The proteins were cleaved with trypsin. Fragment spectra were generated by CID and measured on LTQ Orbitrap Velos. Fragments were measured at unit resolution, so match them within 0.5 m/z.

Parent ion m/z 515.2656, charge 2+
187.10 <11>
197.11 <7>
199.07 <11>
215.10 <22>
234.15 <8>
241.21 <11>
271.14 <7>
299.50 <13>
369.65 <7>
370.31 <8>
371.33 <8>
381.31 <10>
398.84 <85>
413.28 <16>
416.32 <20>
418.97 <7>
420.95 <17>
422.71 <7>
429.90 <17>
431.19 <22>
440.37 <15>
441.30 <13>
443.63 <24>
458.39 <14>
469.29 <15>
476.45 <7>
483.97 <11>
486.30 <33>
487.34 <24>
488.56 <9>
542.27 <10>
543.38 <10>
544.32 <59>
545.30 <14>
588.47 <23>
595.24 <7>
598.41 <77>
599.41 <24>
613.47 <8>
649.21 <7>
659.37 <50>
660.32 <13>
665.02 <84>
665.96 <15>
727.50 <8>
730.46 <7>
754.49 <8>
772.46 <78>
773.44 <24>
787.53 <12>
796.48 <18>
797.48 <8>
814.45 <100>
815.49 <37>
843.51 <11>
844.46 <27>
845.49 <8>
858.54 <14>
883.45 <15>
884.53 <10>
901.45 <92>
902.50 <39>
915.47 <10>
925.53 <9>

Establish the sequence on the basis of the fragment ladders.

Precursor neutral mass is 1028.517 Da (m/z 515.2656, charge state 2+).

y-ion ladder, read starting at the C-terminus, from H2O plus a proton (19.018):
y2 234.15: +215.13 = a mass that would fit K/Q + S, or N + T
y3 381.31: +147.16 = F
y4 544.32: +163.01 = Y
y5 659.37: +115.05 = D
y6 772.46: +113.09 = L/I
y7 901.45: +128.99 = E
Going from the last y ion to the whole peptide (MH+): 128.07 = K/Q

Beginning at a proton (1.007), read the b ions from the N-terminus:
b 486.30: +485.29 = an unread stretch
b 649.21: +162.91 = Y
b 796.48: +147.27 = F
b 883.45: +86.97 = S
From: last b ion; to: whole peptide (MH+ - H2O); difference: 128.06 = K/Q

Assigned peptide KEIDYFSK, theoretical mass 1028.518 Da. Caveat: nothing in these steps tells L from I or K from Q.

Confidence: 0.99
Annotated peaks: y7 at 901.45, b6²⁺ at 398.84, y6 at 772.46, y4 at 544.32, y5 at 659.37, y7 13C at 902.50, b4 at 486.30, y6 13C at 773.44, b6 at 796.48, b7 at 883.45, b4-NH3 at 469.29, y4 13C at 545.30, y5 13C at 660.32, b2-NH3 at 241.21, y3 at 381.31, b7 13C at 884.53, y2 at 234.15, b6 13C at 797.48, b5 at 649.21